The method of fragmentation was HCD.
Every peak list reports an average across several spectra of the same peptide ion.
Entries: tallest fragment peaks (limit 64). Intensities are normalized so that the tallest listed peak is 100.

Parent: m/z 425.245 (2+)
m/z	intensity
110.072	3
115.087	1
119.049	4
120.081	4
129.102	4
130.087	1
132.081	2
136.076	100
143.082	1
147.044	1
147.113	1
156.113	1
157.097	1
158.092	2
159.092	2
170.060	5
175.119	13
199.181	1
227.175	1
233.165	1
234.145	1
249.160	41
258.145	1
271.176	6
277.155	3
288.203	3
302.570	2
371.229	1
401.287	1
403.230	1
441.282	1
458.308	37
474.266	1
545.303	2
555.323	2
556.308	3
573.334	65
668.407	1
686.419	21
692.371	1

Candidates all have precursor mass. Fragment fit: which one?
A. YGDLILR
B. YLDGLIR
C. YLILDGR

Candidate B, YLDGLIR.

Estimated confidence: 99%
Interpreted peaks: 136.076 is Imm-Y, 158.092 is y1-NH3, 175.119 is y1, 199.181 is internal LI-CO, 227.175 is internal LI, 249.160 is a2, 271.176 is y2-NH3, 277.155 is b2, 288.203 is y2, 401.287 is y3, 441.282 is y4-NH3, 458.308 is y4, 555.323 is y5-H2O, 556.308 is y5-NH3, 573.334 is y5, 668.407 is y6-H2O, 686.419 is y6